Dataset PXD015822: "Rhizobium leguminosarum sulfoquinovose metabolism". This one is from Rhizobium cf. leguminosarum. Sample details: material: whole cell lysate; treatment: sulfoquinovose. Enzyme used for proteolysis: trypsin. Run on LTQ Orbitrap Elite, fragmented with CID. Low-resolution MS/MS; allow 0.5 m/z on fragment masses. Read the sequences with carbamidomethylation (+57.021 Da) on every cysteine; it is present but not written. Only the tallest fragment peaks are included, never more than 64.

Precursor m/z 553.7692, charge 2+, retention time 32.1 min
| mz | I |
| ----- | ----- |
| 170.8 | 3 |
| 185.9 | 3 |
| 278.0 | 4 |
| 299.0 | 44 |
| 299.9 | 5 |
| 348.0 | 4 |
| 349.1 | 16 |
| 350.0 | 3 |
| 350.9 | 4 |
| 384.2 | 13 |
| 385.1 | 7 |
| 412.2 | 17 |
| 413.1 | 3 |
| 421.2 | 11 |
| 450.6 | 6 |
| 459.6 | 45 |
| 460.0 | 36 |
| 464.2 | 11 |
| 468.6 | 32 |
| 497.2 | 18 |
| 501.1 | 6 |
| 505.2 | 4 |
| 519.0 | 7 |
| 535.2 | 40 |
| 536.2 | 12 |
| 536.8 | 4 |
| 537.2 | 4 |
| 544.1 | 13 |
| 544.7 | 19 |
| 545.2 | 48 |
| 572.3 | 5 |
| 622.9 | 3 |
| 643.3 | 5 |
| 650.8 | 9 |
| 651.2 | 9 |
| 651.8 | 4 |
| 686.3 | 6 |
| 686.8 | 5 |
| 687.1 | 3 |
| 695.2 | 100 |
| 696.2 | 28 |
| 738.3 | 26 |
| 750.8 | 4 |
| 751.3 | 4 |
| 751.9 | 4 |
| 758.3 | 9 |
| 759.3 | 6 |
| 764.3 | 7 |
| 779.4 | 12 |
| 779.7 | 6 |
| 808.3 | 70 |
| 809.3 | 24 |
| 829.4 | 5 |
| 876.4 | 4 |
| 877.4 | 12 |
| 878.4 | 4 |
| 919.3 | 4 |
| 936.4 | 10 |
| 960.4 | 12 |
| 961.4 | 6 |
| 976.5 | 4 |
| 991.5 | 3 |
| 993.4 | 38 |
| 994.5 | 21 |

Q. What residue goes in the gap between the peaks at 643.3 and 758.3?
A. A gap of 115.0 fits aspartate (D), residue mass 115.0.

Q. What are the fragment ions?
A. 278.0 -> y2, 349.1 -> y3, 464.2 -> y4, 535.2 -> y5, 695.2 -> y6, 808.3 -> y7, 936.4 -> y8, 468.6 -> y8(2+), 993.4 -> y9, 497.2 -> y9(2+), 299.0 -> b3, 412.2 -> b4, 572.3 -> b5, 643.3 -> b6, 758.3 -> b7, 829.4 -> b8, 960.4 -> b9, 919.3 -> y8-NH3, 459.6 -> y8-H2O(2+), 976.5 -> y9-NH3, 384.2 -> a4, 544.7 -> parent-H2O(2+), 350.0 -> y3 13C, 413.1 -> b4 13C, 536.2 -> y5 13C, 696.2 -> y6 13C, 809.3 -> y7 13C, 961.4 -> b9 13C, 994.5 -> y9 13C

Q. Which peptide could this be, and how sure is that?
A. IGQICADAMK
Estimated confidence: very high, 99%
Runners-up: -

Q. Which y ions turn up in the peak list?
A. y2, y3, y4, y5, y6, y7, y8 and y9.

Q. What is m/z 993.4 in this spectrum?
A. m/z 993.4: y9, the last 9 residues (GQICADAMK), charge 1+.